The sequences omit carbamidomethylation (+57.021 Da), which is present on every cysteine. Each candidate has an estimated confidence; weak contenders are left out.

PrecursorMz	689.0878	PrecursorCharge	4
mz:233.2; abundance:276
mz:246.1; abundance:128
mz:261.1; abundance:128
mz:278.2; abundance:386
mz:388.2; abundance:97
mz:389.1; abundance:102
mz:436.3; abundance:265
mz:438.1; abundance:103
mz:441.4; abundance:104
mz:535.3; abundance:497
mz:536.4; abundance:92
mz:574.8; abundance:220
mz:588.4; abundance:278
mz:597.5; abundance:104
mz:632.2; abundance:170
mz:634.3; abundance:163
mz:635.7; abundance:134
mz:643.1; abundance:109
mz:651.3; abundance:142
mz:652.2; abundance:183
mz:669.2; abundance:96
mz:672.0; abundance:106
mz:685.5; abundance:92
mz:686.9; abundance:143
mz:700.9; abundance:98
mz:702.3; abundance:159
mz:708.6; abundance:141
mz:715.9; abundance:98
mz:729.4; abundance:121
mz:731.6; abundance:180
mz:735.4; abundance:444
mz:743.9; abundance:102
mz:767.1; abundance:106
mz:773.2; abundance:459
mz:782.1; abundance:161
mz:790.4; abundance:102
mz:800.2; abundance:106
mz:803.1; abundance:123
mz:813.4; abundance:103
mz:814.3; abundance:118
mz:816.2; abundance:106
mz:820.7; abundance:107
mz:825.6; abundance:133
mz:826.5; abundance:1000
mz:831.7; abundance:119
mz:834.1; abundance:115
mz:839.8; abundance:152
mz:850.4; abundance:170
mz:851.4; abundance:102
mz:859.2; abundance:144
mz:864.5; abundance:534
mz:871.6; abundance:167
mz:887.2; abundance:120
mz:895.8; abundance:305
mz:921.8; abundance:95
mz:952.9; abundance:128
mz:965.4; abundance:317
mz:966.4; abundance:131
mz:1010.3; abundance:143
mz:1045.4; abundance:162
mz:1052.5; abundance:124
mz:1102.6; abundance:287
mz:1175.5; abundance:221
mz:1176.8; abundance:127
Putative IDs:
#1 YNCLNWLEKNKDPLN[Deamidated]DTVVSAMK	85%
#2 YNCLNWLEKN[Deamidated]KDPLNDTVVSAMK	10%
Localization is not certain.
Molecular formula: C120H189N31O39S2 | Precursor error: +0.7 ppm | Cleavages seen: 13 of 22 | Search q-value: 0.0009 | Organism: Caenorhabditis elegans | Precursor neutral mass: 2752.322 Da
Peaks accounted for (top candidate):
mz:233.2; abundance:276; annotation:n/a
mz:246.1; abundance:128; annotation:n/a
mz:261.1; abundance:128; annotation:b2-NH3 or y2-NH3
mz:278.2; abundance:386; annotation:y2
mz:388.2; abundance:97; annotation:n/a
mz:389.1; abundance:102; annotation:n/a
mz:436.3; abundance:265; annotation:y4
mz:438.1; abundance:103; annotation:b3
mz:441.4; abundance:104; annotation:n/a
mz:535.3; abundance:497; annotation:y5
mz:536.4; abundance:92; annotation:y5 M+1
mz:574.8; abundance:220; annotation:n/a
mz:588.4; abundance:278; annotation:y11++
mz:597.5; abundance:104; annotation:n/a
mz:632.2; abundance:170; annotation:n/a
mz:634.3; abundance:163; annotation:y6
mz:635.7; abundance:134; annotation:n/a
mz:643.1; abundance:109; annotation:n/a
mz:651.3; abundance:142; annotation:n/a
mz:652.2; abundance:183; annotation:n/a
mz:669.2; abundance:96; annotation:n/a
mz:672.0; abundance:106; annotation:n/a
mz:685.5; abundance:92; annotation:n/a
mz:686.9; abundance:143; annotation:n/a
mz:700.9; abundance:98; annotation:n/a
mz:702.3; abundance:159; annotation:n/a
mz:708.6; abundance:141; annotation:n/a
mz:715.9; abundance:98; annotation:n/a
mz:729.4; abundance:121; annotation:n/a
mz:731.6; abundance:180; annotation:n/a
mz:735.4; abundance:444; annotation:y7
mz:743.9; abundance:102; annotation:n/a
mz:767.1; abundance:106; annotation:y14++
mz:773.2; abundance:459; annotation:y20+++
mz:782.1; abundance:161; annotation:n/a
mz:790.4; abundance:102; annotation:b12++
mz:800.2; abundance:106; annotation:n/a
mz:803.1; abundance:123; annotation:n/a
mz:813.4; abundance:103; annotation:n/a
mz:814.3; abundance:118; annotation:n/a
mz:816.2; abundance:106; annotation:n/a
mz:820.7; abundance:107; annotation:n/a
mz:825.6; abundance:133; annotation:n/a
mz:826.5; abundance:1000; annotation:y21+++ or b21+++
mz:831.7; abundance:119; annotation:n/a
mz:834.1; abundance:115; annotation:n/a
mz:839.8; abundance:152; annotation:n/a
mz:850.4; abundance:170; annotation:y8
mz:851.4; abundance:102; annotation:n/a
mz:859.2; abundance:144; annotation:n/a
mz:864.5; abundance:534; annotation:y22+++
mz:871.6; abundance:167; annotation:n/a
mz:887.2; abundance:120; annotation:n/a
mz:895.8; abundance:305; annotation:y16++
mz:921.8; abundance:95; annotation:n/a
mz:952.9; abundance:128; annotation:b15++
mz:965.4; abundance:317; annotation:y9
mz:966.4; abundance:131; annotation:y9 M+1
mz:1010.3; abundance:143; annotation:b16++
mz:1045.4; abundance:162; annotation:y18++
mz:1052.5; abundance:124; annotation:n/a
mz:1102.6; abundance:287; annotation:n/a
mz:1175.5; abundance:221; annotation:y11
mz:1176.8; abundance:127; annotation:n/a

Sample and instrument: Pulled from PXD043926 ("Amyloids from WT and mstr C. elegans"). The origin of the sample is Caenorhabditis elegans. Conditions of this sample: strain: N2; genotype: wild type; material: whole worms; time: young adult; extract: amyloid enrichment (water-recovered, NaCl-precipitated insoluble fraction). Protease for the digest: trypsin. Spectra from Orbitrap Fusion Lumos, fragmentation method HCD. Low-resolution MS/MS; allow 0.5 m/z on fragment masses.